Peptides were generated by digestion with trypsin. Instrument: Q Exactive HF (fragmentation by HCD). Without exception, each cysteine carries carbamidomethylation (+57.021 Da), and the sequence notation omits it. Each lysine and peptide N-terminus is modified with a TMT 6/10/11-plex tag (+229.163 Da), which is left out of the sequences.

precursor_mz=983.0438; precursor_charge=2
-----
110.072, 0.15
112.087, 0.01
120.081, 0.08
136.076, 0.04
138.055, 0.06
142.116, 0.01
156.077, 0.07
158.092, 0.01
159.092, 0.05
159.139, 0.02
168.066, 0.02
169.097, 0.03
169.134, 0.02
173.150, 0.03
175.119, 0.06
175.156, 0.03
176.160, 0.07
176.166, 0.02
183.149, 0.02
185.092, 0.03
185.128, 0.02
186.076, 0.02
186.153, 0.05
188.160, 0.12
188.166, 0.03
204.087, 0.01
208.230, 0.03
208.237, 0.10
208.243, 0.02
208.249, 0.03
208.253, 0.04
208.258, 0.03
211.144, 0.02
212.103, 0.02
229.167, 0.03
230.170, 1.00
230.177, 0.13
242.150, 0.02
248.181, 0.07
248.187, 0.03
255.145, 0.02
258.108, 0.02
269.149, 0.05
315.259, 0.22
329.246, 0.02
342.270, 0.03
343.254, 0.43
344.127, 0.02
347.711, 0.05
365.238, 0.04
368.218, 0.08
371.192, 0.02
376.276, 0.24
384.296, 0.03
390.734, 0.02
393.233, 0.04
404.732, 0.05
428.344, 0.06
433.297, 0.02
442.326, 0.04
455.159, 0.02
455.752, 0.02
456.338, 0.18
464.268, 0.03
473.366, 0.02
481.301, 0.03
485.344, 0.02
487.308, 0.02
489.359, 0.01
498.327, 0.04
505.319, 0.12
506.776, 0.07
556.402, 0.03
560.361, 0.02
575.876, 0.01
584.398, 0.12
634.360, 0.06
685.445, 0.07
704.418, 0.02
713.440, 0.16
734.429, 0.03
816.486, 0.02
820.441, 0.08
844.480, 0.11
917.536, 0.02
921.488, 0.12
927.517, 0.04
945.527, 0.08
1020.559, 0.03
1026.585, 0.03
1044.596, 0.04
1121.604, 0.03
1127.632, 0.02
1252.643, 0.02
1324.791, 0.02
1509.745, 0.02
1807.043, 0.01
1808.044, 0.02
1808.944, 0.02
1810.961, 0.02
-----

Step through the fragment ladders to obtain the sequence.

The neutral mass is 1964.073 Da for the 2+ precursor at m/z 983.0438.

The y series goes from the C-terminus, and its starting value is water plus a proton (19.018):
y1 376.276: +357.258 = K(+229.16)
y2 505.319: +129.043 = E
y3 634.360: +129.041 = E
y4 820.441: +186.081 = W
y5 921.488: +101.047 = T
y6 1020.559: +99.071 = V
y7 1121.604: +101.045 = T
y8 1252.643: +131.039 = M
y10 1509.745: +257.102 = perhaps A + W, or C(+57.02) + P, or E + Q (order unknown)
What is left from the last y ion to MH+: 455.34 = maybe L/I + L/I, after taking off the terminal +229.16

From a start of one proton (1.007), the b ions read from the N-terminal end:
b1 343.254: +342.247 = L/I with the terminal +229.16
b2 456.338: +113.084 = L/I
b3 584.398: +128.060 = Q
b4 713.440: +129.042 = E
b5 844.480: +131.040 = M
b6 945.527: +101.047 = T
b7 1044.596: +99.069 = V

Spectrum assigned to LIQEMTVTWEEK (calc. 1964.069 Da). The steps do not tell L from I, so the letters chosen there are not shown by the ladders.

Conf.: very strong
Peak identities: 159.092 = immonium W | 230.170 = tag ion | 315.259 = a1+ | 343.254 = b1+ | 371.192 = int. IQE | 376.276 = y1+ | 428.344 = a2+ | 456.338 = b2+ | 487.308 = y2-H2O+ | 505.319 = y2+ | 556.402 = a3+ | 584.398 = b3+ | 634.360 = y3+ | 685.445 = a4+ | 713.440 = b4+ | 816.486 = a5+ | 820.441 = y4+ | 844.480 = b5+ | 917.536 = a6+ | 921.488 = y5+ | 927.517 = b6-H2O+ | 945.527 = b6+ | 1020.559 = y6+ | 1026.585 = b7-H2O+ | 1044.596 = b7+ | 1121.604 = y7+ | 1127.632 = b8-H2O+ | 1252.643 = y8+ | 1509.745 = y10+